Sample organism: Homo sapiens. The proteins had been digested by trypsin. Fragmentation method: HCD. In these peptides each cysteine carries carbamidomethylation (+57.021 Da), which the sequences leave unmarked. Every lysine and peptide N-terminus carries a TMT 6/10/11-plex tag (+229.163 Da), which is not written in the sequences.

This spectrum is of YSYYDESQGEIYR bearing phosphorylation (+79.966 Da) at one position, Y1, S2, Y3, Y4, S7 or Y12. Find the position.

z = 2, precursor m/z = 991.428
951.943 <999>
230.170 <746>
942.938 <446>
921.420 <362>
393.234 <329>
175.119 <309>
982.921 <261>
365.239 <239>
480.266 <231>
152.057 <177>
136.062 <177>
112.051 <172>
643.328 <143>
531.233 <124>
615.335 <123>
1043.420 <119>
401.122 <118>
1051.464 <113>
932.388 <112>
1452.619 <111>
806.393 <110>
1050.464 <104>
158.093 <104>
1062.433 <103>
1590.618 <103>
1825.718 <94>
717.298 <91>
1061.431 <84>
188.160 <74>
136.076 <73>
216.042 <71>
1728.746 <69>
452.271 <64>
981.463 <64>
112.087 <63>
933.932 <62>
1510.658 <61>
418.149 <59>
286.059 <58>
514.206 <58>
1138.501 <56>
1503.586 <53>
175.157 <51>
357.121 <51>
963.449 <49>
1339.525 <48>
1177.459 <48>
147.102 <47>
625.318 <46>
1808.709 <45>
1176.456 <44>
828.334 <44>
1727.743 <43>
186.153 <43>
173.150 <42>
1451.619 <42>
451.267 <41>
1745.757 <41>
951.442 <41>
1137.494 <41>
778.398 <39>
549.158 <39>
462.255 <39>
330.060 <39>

There is a fit between y2 at 418.149, y3 at 531.233 and y5 at 717.298 and Y12, and none between y2 at 418.149, y3 at 531.233 and y5 at 717.298 and S7. The observation of y3 at 531.233, b5 at 921.420 and y7 at 932.388 is consistent with Y12 and inconsistent with Y4. The evidence from y3 at 531.233, b3 at 643.328 and b5 at 921.420 fits Y12 and not Y3. YSYYDESQGEIY[Phospho]R, modified at Y12.

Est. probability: 0.99
Fragment matches:
230.170: intact tag
921.420: b5
393.234: b1
175.119: y1
982.921: precursor-NH3++
365.239: a1
480.266: b2
643.328: b3
531.233: y3
615.335: a3
1043.420: y8-H2O
401.122: y2-NH3
1051.464: b6 13C
932.388: y7
806.393: b4
1050.464: b6
158.093: y1-NH3
1062.433: y8 13C
717.298: y5
1061.431: y8
136.076: imm(Y)
216.042: imm(Y(ph))
452.271: a2
112.087: imm(R-NH3)
418.149: y2
514.206: y3-NH3
1138.501: b7 13C
357.121: internal IY[Phospho]
1339.525: y10
1177.459: y9 13C
625.318: b3-H2O
1176.456: y9
828.334: y6-NH3
1451.619: b10
1137.494: b7
778.398: a4
462.255: b2-H2O